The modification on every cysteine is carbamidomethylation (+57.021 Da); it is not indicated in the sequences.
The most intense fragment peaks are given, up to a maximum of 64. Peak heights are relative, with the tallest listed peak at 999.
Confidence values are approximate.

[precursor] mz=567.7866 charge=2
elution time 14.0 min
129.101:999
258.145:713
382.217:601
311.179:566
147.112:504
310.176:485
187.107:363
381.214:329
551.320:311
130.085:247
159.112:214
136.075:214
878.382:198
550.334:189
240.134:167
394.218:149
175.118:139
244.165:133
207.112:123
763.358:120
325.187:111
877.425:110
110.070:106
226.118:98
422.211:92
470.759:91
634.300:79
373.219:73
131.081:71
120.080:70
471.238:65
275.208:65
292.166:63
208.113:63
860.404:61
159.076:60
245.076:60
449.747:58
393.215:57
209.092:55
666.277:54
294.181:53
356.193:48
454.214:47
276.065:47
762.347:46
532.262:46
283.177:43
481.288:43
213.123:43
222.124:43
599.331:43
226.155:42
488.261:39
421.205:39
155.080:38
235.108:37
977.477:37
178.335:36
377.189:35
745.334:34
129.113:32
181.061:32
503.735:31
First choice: SAVNTEEEKK (prob. 90%)
Calculated mass: 1133.5564 Da
Error: +2.0 ppm
Share of listed intensity explained: 32%
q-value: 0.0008
Protein's organism: Homo sapiens
Observed mass: 1133.559 Da
Fragment annotation: y1-H2O (129.101), y1-NH3 (130.085), a2 (131.081), y1 (147.112), b2 (159.076), b3-H2O (240.134), b3 (258.145), y2 (275.208), y7-NH3 (860.404), y7 (877.425)

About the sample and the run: Species of origin: Homo sapiens. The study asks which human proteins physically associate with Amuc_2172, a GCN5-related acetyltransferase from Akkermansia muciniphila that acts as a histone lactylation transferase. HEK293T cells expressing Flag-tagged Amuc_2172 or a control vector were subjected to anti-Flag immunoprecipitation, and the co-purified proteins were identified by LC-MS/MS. HEK293T cells overexpressing Flag-tagged Amuc_2172 or control vector; anti-Flag magnetic bead immunoprecipitation; LC-MS/MS on Orbitrap Fusion Lumos. Recorded for this sample: strain: HEK293T; material: cells; genotype: overexpression of Flag-tagged Amuc_2172; treatment: bait: Flag-Amuc_2172; extract: anti-Flag immunoprecipitation. enzyme=trypsin. Which instrument and fragmentation? Orbitrap Fusion Lumos and HCD.